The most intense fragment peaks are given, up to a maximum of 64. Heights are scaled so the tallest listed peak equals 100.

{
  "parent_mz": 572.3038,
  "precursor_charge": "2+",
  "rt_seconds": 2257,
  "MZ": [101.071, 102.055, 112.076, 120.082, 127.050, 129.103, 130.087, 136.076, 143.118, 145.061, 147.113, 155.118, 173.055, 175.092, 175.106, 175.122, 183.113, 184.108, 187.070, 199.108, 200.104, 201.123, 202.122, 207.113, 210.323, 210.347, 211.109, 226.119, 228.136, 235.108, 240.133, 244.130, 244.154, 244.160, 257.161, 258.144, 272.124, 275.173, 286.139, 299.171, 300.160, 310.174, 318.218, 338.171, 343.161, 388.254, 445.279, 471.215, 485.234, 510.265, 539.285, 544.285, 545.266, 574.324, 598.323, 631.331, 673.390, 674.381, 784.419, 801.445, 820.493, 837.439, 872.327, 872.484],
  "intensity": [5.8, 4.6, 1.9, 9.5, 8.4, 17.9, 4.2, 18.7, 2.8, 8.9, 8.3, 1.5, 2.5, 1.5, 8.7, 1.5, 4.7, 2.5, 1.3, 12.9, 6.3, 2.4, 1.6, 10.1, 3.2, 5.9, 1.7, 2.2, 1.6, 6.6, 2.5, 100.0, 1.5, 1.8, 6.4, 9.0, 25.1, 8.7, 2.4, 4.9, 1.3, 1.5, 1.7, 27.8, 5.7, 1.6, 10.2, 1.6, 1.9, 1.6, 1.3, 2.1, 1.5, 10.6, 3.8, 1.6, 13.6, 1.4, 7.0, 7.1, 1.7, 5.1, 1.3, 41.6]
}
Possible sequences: {"[Carbamidomethyl]-DVAQVEGIQK": "80%", "D[Carbamidomethyl]VAQVEGIQK": "5%"}
The peaks do not settle the modification site.
From protein: Spore coat protein (sipL, Q181G7)
Position in protein: 144-153
Precursor neutral mass: 1142.593 Da
Peaks accounted for for the leading candidate: 101.071: imm. Q | 102.055: imm. E | 129.103: y1-H2O | 130.087: y1-NH3 | 145.061: a1 | 147.113: y1 | 173.055: b1 | 187.070: internal-EG | 200.104: internal-AQ | 228.136: internal-QV | 244.130: a2 | 257.161: y2-H2O | 258.144: y2-NH3 | 272.124: b2 | 275.173: y2 | 286.139: internal-VEG | 299.171: internal-VAQ | 343.161: b3 | 388.254: y3 | 445.279: y4 | 471.215: b4 | 574.324: y5 | 673.390: y6 | 784.419: y7-NH3 | 801.445: y7 | 872.484: y8

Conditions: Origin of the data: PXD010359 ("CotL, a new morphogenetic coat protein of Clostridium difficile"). The sample material stems from Clostridioides difficile 630. Experimental condition: strain: 630; material: spores; extract: total spore proteins, urea 8 M. Digestion enzyme: trypsin. Spectra were recorded on Q Exactive HF using HCD fragmentation.